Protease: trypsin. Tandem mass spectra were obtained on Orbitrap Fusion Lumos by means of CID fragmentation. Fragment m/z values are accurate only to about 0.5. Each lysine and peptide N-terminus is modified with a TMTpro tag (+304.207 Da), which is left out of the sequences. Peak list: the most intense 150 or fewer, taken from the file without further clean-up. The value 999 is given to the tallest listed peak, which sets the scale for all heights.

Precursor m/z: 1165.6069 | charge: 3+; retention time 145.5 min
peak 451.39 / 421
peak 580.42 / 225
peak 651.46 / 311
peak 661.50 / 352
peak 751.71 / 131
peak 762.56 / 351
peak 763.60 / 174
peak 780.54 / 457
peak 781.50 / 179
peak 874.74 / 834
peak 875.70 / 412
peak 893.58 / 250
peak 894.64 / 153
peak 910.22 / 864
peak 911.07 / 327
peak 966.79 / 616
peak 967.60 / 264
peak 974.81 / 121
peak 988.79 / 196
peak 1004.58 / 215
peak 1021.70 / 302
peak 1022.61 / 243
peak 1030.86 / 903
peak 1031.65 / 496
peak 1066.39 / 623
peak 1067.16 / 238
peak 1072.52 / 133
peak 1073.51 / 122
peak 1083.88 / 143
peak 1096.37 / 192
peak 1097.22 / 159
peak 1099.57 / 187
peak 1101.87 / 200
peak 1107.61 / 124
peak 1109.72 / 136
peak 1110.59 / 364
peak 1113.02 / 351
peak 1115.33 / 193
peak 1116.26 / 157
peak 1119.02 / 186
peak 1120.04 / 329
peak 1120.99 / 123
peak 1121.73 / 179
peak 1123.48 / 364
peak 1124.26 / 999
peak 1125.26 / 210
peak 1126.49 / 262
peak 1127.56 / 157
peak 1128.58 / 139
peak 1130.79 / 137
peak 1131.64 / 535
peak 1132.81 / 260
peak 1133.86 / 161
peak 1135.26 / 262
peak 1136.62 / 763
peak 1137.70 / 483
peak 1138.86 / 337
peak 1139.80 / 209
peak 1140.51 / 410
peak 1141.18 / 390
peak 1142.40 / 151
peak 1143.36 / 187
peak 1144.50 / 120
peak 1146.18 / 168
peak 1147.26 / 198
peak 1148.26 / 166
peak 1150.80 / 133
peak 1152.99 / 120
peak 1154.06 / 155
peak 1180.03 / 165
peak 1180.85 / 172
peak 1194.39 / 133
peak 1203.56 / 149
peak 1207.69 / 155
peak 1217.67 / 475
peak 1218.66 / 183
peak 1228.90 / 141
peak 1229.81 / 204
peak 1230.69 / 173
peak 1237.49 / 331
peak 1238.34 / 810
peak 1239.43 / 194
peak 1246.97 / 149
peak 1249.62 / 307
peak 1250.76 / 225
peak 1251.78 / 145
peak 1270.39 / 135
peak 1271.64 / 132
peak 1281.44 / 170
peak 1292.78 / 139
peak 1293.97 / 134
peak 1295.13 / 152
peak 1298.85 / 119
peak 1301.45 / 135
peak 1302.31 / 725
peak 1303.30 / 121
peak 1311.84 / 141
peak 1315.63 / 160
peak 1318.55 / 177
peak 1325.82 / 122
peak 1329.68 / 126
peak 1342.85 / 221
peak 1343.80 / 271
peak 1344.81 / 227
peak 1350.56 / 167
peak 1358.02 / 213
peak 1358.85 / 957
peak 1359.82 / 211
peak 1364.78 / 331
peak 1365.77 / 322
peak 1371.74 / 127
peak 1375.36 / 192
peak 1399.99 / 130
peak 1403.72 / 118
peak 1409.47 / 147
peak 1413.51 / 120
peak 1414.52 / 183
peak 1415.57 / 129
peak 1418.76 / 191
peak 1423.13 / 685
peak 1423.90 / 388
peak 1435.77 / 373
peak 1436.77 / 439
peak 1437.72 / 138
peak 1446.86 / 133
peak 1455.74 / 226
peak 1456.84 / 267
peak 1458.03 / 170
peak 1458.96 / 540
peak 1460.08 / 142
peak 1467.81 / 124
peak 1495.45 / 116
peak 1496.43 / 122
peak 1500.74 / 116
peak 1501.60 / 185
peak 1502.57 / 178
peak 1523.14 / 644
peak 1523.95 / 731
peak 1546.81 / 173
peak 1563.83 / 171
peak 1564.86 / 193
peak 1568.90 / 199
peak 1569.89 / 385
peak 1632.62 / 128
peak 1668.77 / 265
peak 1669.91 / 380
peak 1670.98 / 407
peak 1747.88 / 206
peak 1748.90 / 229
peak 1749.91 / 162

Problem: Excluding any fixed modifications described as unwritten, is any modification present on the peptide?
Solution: None.

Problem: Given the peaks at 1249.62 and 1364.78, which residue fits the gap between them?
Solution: The difference is 115.16, which corresponds to aspartate (D), residue mass 115.03.

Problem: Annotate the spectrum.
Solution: y1 (451.39), y2 (580.42), y3 (651.46), y4 (780.54), y5 (893.58), y6 (1021.70), y7 (1136.62), y8 (1249.62), y9 (1364.78), y10 (1435.77), y11 (1563.83), y17++ (1113.02), b5 (1271.64), b7++ (751.71), b10++ (910.22), b11++ (966.79), b12++ (1030.86), b13++ (1066.39), b14++ (1123.48), b16++ (1237.49), b19++ (1423.13), b21++ (1523.14), y13++ or b9++ (874.74), b9 or y13 (1747.88), y4 isotope (781.50), y5 isotope (894.64), y6 isotope (1022.61), y7 isotope (1137.70), y9 isotope (1365.77), y11 isotope (1564.86)

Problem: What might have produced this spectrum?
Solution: EKEFEETMDALQADIDQLEAEK
Posterior probability: 0.99

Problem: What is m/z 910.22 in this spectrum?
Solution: The ion observed at m/z 910.22 is b10++. It represents the first 10 residues (EKEFEETMDA), charge 2+.

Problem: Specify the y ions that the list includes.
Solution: y1, y2, y3, y4, y5, y6, y7, y8, y9, y10, y11 and y17.

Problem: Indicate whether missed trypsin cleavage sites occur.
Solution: Total missed: 1 (after K2).

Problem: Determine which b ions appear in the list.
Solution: b5, b7, b10, b11, b12, b13, b14, b16, b19 and b21.